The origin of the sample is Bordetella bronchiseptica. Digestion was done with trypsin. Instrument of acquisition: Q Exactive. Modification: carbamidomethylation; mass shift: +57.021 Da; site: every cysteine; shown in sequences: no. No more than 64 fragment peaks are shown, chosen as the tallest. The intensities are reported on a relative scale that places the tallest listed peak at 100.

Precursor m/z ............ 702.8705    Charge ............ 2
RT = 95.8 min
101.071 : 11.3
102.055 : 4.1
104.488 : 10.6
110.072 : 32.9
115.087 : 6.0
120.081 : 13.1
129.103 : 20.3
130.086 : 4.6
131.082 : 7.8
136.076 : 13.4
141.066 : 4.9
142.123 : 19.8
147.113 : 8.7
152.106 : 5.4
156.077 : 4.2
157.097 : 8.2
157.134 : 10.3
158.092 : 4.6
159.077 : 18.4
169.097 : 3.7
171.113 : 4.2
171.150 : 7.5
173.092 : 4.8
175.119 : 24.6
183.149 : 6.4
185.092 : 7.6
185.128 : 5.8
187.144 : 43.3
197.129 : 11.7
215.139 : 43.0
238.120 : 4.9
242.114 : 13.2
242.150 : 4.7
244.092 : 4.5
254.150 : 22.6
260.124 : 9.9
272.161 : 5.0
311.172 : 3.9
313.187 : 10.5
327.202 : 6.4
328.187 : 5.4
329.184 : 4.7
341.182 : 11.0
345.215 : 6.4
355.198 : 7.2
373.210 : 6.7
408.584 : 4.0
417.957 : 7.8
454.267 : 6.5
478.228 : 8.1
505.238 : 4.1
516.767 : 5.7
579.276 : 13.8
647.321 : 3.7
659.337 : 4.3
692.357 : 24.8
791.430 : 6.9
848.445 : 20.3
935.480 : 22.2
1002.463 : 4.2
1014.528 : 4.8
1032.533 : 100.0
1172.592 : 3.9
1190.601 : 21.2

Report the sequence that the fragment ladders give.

For precursor m/z 702.8705 and charge 2+: neutral mass 1403.726 Da.

Start at 19.018 (water plus a proton) and follow the y series from the C-terminus:
y1 175.119: +156.101 = R
y(n) 478.228: +303.109 = a stretch of undetermined residues
y(n) 579.276: +101.048 = T
y(n) 692.357: +113.081 = L/I
y(n) 791.430: +99.073 = V
y(n) 848.445: +57.015 = G
y(n) 935.480: +87.035 = S
y(n) 1032.533: +97.053 = P
y(n) 1190.601: +158.068 = tentatively A + S, or G + T, order unknown
From the last y ion up to MH+: 214.13 = tentatively L/I + T, order unknown

b series, N-terminal residue first, counted from a proton (1.007):
b2 215.139: +214.132 = tentatively L/I + T, order unknown
b3 272.161: +57.022 = G
b4 373.210: +101.049 = T

Reading, N- to C-terminus: <214.132>GTPSGVLT<303.109>R (unresolved stretches are given as masses). L is written for L/I.

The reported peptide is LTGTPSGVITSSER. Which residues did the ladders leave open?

214.132 Da is LT, whose residues add up to 214.132.
303.109 Da is SSE, whose residues add up to 303.107.
Calculated mass 1403.726 Da; observed 1403.726 Da.

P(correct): 0.99
Fragment annotation: 1032.533 y10, 187.144 a2, 215.139 b2, 692.357 y6, 175.119 y1, 254.150 b3-18, 935.480 y9, 1190.601 y12, 129.103 GV-28 internal, 848.445 y8, 159.077 TG internal, 579.276 y5, 242.114 PSG internal, 197.129 b2-18, 341.182 PSGV internal, 260.124 TGT internal, 157.097 GV internal, 478.228 y4, 131.082 TG-28 internal, 185.092 PS internal, 355.198 b4-18, 791.430 y7, 373.210 b4, 454.267 PSGVI internal, 345.215 a4, 516.767 y10^2, 272.161 b3, 141.066 TG-18 internal, 158.092 y1-17, 102.055 imm E, 1172.592 y12-18